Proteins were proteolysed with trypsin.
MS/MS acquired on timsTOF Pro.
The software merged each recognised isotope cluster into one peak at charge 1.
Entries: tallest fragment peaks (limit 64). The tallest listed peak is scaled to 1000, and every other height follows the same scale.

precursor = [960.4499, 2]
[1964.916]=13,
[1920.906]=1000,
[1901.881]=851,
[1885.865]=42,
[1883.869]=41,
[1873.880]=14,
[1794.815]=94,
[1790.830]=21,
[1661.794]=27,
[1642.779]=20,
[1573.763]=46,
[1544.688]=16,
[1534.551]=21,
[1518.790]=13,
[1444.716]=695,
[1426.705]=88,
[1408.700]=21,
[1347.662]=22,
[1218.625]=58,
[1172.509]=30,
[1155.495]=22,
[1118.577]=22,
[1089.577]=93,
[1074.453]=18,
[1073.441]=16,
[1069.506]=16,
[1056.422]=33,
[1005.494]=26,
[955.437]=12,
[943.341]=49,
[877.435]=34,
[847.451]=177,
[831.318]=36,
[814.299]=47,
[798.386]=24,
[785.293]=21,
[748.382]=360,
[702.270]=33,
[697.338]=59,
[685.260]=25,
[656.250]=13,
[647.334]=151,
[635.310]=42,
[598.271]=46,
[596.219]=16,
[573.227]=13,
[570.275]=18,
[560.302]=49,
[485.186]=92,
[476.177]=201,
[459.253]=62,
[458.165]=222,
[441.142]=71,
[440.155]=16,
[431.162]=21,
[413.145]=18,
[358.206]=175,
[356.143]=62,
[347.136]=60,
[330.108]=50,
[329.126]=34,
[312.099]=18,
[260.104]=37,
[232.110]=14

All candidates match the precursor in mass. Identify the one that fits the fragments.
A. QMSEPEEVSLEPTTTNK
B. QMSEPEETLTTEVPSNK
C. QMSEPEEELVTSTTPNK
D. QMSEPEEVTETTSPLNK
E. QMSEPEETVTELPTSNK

Option C.

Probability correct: 99%
Marked peaks:
- 232.110: a2
- 260.104: b2
- 329.126: b3-H2O
- 330.108: b3-NH3
- 347.136: b3
- 356.143: EPE internal
- 358.206: y3
- 458.165: b4-H2O
- 459.253: y4
- 476.177: b4
- 485.186: EPEE internal
- 560.302: y5
- 573.227: b5
- 598.271: PEEEL internal
- 647.334: y6
- 685.260: b6-NH3
- 697.338: PEEELV internal
- 702.270: b6
- 748.382: y7
- 814.299: b7-NH3
- 831.318: b7
- 847.451: y8
- 943.341: b8-NH3
- 1056.422: b9-NH3
- 1073.441: b9
- 1074.453: b9+i
- 1089.577: y10
- 1155.495: b10-NH3
- 1172.509: b10
- 1218.625: y11
- 1347.662: y12
- 1426.705: y13-H2O
- 1444.716: y13
- 1544.688: b14-H2O
- 1573.763: y14
- 1642.779: y15-H2O